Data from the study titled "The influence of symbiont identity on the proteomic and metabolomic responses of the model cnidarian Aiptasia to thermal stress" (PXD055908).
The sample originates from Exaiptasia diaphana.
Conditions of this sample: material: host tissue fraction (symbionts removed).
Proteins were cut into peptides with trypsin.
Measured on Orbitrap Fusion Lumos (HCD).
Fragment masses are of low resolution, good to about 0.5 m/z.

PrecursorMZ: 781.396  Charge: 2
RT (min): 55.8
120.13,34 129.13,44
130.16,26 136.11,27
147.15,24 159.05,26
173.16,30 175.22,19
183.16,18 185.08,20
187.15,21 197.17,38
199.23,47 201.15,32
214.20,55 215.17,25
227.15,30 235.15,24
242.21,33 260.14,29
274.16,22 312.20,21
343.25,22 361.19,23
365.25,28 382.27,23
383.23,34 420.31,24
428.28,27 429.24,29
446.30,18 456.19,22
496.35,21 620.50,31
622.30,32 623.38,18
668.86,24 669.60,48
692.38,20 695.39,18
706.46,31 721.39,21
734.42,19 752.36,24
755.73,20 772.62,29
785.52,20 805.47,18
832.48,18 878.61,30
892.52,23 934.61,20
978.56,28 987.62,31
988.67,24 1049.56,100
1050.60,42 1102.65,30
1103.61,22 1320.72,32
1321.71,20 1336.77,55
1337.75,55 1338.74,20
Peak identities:
y1 +K	147.15
y3 +WS	420.31
y5 +SD	622.30
y6 +V	721.39
y8 +EQ	978.56
y9 +A	1049.56
y12 +SAI	1320.72
b2 +QL	242.21
y1-H2O	129.13
y7-NH3	832.48
b3-NH3	312.20
b4-H2O	382.27
b4-NH3	383.23
b5-NH3	496.35
b7-H2O	695.39
a2	214.20
parent-H2O++	772.62
Imm-W	159.05
y5 isotope	623.38
y9 isotope	1050.60
y12 isotope	1321.71
Top hit: QLSAIAEQVSDWSK
Confidence: 99%
Modifications: none
Formula: C68H108N18O24
Monoisotopic mass: 1560.7784 Da
Intensity explained: 36%
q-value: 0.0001
Protein match: Triosephosphate isomerase (A0A913Y7B0)
Organism: Exaiptasia diaphana
Observed mass: 1560.777 Da